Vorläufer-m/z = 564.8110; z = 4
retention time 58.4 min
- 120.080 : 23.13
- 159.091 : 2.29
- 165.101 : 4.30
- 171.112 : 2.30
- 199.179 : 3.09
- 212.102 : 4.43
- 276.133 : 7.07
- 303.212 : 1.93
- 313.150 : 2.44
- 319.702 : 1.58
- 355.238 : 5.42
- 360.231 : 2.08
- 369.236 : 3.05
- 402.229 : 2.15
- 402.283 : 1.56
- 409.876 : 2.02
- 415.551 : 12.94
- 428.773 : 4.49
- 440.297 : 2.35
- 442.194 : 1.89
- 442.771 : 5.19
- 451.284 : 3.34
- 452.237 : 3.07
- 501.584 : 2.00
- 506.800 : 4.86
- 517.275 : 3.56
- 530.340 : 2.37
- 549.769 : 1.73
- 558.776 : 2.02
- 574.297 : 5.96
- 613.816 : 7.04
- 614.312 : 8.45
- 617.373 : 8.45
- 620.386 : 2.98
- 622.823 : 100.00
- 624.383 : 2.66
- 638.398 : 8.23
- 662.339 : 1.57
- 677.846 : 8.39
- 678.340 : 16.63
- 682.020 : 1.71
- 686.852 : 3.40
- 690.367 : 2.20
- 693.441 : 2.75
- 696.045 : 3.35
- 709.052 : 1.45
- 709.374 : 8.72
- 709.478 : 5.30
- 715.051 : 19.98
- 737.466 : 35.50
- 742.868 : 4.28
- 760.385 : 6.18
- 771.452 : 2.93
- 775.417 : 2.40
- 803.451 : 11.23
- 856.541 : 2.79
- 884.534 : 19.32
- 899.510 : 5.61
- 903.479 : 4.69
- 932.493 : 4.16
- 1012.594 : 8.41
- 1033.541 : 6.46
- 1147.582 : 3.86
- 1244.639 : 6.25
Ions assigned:
  303.212 y2
  402.283 y3
  530.340 y4
  617.373 y5
  803.451 y6
  402.229 y6++
  932.493 y7
  1033.541 y8
  517.275 y8++
  1147.582 y9
  574.297 y9++
  1244.639 y10
  622.823 y10++
  415.551 y10+++
  686.852 y11++
  760.385 y12++
  696.045 y17+++
  715.051 y18+++
  171.112 b2
  440.297 b4
  638.398 b6
  319.702 b6++
  737.466 b7
  369.236 b7++
  884.534 b8
  442.771 b8++
  1012.594 b9
  506.800 b9++
  613.816 y10-H2O++
  614.312 y10-NH3++
  677.846 y11-H2O++
  678.340 y11-NH3++
  620.386 b6-H2O
  360.231 b7-H2O++
  856.541 a8
  212.102 internal PN
  276.133 internal FQ
  313.150 internal PNT
  442.194 internal PNTE
  120.080 imm F
  159.091 imm W
ID: LGLRPTVFQPNTEWSQVRK
P(correct): 0.99
Next best: n/a
Molecular formula: C102H162N30O28; Explained intensity: 83%; Residues whose order the peaks leave open: L3-R4, P5-T6, R18-K19

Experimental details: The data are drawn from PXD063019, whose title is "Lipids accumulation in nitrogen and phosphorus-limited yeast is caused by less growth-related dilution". Species in the dataset: Yarrowia lipolytica and Rhodotorula toruloides. Recorded for this sample: strain: IFO0880; material: cells; method: label-free data-dependent acquisition, Orbitrap Fusion Lumos. The digestion used trypsin. The fragmentation method was HCD.